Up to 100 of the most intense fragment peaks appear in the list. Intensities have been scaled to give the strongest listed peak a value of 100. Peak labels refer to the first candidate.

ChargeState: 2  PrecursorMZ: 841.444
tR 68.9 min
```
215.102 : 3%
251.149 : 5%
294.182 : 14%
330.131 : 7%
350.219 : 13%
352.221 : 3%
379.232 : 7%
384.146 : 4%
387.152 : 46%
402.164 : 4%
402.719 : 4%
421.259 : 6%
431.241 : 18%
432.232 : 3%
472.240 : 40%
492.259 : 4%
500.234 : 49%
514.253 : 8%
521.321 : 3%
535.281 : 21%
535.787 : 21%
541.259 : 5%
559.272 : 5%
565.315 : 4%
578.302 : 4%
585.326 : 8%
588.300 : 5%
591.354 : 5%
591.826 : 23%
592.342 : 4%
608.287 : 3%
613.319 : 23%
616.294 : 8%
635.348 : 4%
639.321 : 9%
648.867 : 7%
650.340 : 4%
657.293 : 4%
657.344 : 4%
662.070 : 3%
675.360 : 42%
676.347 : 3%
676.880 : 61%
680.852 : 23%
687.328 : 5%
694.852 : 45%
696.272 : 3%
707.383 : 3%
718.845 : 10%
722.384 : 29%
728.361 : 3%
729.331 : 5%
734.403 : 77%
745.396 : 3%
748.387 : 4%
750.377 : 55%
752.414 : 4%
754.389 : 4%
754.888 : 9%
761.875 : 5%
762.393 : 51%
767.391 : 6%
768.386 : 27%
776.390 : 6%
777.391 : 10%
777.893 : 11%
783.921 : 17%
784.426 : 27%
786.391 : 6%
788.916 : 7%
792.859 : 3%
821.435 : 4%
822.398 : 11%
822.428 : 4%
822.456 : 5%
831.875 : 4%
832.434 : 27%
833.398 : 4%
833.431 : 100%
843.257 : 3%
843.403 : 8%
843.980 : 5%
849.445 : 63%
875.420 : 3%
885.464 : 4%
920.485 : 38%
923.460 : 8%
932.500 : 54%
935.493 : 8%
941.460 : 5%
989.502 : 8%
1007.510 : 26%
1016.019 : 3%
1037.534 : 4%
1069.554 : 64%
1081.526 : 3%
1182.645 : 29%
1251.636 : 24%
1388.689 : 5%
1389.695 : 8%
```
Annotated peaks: 215.102 = b2+, 251.149 = internal IH, 294.182 = y2+, 330.131 = b3+, 350.219 = internal IHV, 387.152 = b4+, 421.259 = internal GIIH, 431.241 = y3+, 472.240 = a5+, 500.234 = b5+, 535.281 = y9++, 535.787 = y9++ M+1, 578.302 = y4+, 585.326 = a6+, 591.826 = y10++, 613.319 = b6+, 675.360 = y5+, 676.880 = y12++, 694.852 = b13++, 722.384 = a7+, 750.377 = b7+, 762.393 = y6+, 768.386 = b14++, 783.921 = y14++, 784.426 = y14++ M+1, 832.434 = prec-H2O++, 833.431 = y7+, 849.445 = b8+, 920.485 = b9+, 932.500 = y8+, 989.502 = b10-H2O+, 1007.510 = b10+, 1069.554 = y9+, 1182.645 = y10+, 1251.636 = b12+, 1388.689 = b13+, 1389.695 = b13+ M+1
Leading candidate: DVDGIIHVASPFHFK (99%)
Mods: none
Elemental formula: C79H116N20O21
Calculated mass: 1680.8624 Da
Share of listed intensity explained: 73%
Backbone bonds with an ion: 14 of 14
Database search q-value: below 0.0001
Precursor neutral mass: 1680.873 Da
Order taken from the database: none

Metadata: Source species: Adineta vaga. Digestion protease: trypsin. Acquisition was done on timsTOF Pro.